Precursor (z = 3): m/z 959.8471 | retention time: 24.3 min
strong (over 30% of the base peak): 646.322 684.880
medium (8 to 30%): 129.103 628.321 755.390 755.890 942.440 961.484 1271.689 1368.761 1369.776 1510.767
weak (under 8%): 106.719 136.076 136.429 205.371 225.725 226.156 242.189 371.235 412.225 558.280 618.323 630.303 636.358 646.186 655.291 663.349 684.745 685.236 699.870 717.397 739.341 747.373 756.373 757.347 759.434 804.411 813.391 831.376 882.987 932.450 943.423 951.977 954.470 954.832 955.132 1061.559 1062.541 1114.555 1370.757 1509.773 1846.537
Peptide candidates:
  KLEGSDKPQMPIGQPPLTSDQIQTIR (confidence 0.90)
Mods: none
Error: +4.5 ppm
Matched intensity: 35%
Bonds covered: 7 of 25
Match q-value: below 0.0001
Protein's organism: Acididesulfobacillus acetoxydans
Ions assigned: {"684.880": "y12²⁺", "1369.776": "y12 13C", "1368.761": "y12", "755.890": "b14²⁺ 13C", "755.390": "b14²⁺", "1271.689": "y11", "1510.767": "b14 13C", "1509.773": "b14", "1114.555": "b10", "636.358": "y11²⁺", "1061.559": "y9", "630.303": "b6", "371.235": "b3", "242.189": "b2"}

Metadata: The sample originates from Acididesulfobacillus acetoxydans. Acididesulfobacillus acetoxydans, an acidophilic sulfate reducer, was grown with nitrate or sulfate as electron acceptor to find enzymes of dissimilatory nitrate reduction to ammonium. Comparative proteomics of four biological replicates per condition was performed. Sample conditions: strain: DSM 29876; material: cells; medium: anoxic basal medium with glycerol and yeast extract; time: mid-exponential phase; treatment: nitrate as electron acceptor (20 mM nitrate). Proteins were proteolysed with trypsin. Tandem mass spectra were obtained on Orbitrap Exploris 480 by means of HCD fragmentation.